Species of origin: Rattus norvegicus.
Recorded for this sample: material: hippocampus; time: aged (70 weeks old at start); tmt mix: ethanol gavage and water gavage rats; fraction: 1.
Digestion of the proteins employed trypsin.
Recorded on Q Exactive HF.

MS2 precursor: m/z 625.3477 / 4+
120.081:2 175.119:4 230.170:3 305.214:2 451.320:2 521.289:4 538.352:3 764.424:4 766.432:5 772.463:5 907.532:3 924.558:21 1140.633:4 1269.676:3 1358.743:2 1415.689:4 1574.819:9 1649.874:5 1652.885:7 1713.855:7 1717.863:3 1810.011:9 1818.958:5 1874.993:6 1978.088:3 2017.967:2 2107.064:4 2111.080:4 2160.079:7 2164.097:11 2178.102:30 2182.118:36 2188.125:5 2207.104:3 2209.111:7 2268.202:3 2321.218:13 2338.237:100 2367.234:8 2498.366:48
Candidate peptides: {"[+304.2071]-TDFK[+304.2071]EESEPGYK[+304.2071]R": "very likely"}
PTMs: a TMTpro tag on the N-terminus, a TMTpro tag on K4 and a TMTpro tag on K12 | Chemical formula: C93[13C]21H179N21[15N]6O34 | Theoretical neutral mass: 2497.3634 Da | Mass error: -0.7 ppm | Matched intensity: 26% | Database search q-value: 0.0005 | Observed mass: 2497.362 Da
Annotated peaks: precursor at 2498.366, y5 at 924.558, b8 at 1574.819, b2 at 521.289, y7 at 1140.633, y1 at 175.119, y11 at 1978.088, y5-NH3 at 907.532, y8 at 1269.676, b6 at 1358.743, cleaved tag at 305.214, immonium F at 120.081